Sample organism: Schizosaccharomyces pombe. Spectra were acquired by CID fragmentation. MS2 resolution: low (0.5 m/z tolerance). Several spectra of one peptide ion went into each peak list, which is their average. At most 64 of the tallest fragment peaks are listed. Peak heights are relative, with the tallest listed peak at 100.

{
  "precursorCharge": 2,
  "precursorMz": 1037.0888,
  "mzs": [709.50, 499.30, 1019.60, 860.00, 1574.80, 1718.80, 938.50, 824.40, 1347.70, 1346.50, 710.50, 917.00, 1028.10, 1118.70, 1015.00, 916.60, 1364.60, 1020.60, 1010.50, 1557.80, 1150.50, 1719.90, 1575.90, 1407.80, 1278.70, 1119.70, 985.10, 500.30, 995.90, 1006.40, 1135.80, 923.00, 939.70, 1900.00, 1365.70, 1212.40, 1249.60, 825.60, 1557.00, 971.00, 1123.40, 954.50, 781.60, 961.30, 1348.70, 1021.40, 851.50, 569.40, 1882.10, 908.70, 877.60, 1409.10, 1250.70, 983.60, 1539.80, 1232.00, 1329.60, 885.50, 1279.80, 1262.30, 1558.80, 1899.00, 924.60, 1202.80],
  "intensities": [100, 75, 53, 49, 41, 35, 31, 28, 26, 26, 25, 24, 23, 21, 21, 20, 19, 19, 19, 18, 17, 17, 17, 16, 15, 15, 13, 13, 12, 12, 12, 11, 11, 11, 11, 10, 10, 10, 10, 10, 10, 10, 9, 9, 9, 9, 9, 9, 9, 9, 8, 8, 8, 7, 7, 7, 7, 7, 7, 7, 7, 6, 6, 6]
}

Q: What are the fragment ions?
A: 499.30 is y4, 709.50 is y6, 824.40 is y7, 938.50 is y8, 1150.50 is y10, 1278.70 is y11, 1407.80 is y12, 1718.80 is y15, 860.00 is y15^2, 916.60 is y16^2, 1135.80 is b10, 1249.60 is b11, 1364.60 is b12, 1574.80 is b14, 1899.00 is b17, 1118.70 is b10-NH3, 1347.70 is b12-NH3, 1557.80 is b14-NH3, 1882.10 is b17-NH3, 1019.60 is b9-NH3 or y9-H2O, 1028.10 is precursor-H2O^2, 500.30 is y4+i, 710.50 is y6+i, 825.60 is y7+i, 1119.70 is b10-NH3+i, 1250.70 is b11+i, 1279.80 is y11+i, 1348.70 is b12-NH3+i, 1365.70 is b12+i, 1558.80 is b14-NH3+i, 1575.90 is b14+i, 1719.90 is y15+i

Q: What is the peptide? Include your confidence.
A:
1) QILPTLEQLVNDPIPNIR - 99%

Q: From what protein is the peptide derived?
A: Protein phosphatase PP2A regulatory subunit A (paa1, Q9UT08), residues 518 to 535.